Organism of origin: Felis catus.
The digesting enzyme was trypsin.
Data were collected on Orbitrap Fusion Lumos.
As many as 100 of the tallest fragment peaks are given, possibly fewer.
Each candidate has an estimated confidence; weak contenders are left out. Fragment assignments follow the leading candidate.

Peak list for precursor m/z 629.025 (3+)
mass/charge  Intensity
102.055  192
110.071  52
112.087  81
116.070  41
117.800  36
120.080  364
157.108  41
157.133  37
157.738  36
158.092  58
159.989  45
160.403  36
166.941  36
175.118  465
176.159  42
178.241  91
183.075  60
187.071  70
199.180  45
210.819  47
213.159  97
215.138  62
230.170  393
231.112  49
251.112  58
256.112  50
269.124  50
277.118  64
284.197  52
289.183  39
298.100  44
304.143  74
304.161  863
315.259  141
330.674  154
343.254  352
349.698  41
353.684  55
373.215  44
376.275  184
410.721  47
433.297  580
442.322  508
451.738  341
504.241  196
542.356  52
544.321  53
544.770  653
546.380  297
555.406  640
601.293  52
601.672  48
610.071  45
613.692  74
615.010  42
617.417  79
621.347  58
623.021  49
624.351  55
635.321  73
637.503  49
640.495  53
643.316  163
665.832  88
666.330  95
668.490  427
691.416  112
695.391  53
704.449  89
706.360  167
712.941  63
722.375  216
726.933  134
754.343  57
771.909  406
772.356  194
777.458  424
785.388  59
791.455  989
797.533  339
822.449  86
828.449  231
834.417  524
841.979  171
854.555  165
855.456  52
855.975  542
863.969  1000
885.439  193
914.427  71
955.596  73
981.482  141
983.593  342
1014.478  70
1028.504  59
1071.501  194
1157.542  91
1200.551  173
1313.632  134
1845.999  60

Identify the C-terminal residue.
Arginine (R).

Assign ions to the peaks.
175.118: y1; 304.161: y2; 504.241: y4; 330.674: y5++; 451.738: y7++; 544.770: y9++; 665.832: y11++; 722.375: y12++; 771.909: y13++; 343.254: b1; 442.322: b2; 555.406: b3; 668.490: b4; 797.533: b5; 854.555: b6; 983.593: b7; 691.416: b10++; 726.933: b11++; 791.455: b12++; 855.975: b13++; 157.108: y1-H2O; 158.092: y1-NH3; 643.316: y5-NH3; 772.356: y6-NH3; 885.439: y7-NH3; 1014.478: y8-NH3; 1071.501: y9-NH3; 1200.551: y10-NH3; 1313.632: y11-NH3; 315.259: a1; 640.495: a4; 955.596: a7; 623.021: parent-H2O+++; 187.071: int. EG; 213.159: int. VI; 102.055: immonium E; 112.087: immonium R-NH3; 230.170: cleaved tag; 666.330: y11++ 13C

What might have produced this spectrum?
[TMT6plex]-LVILEGELERAEER
How sure: 0.99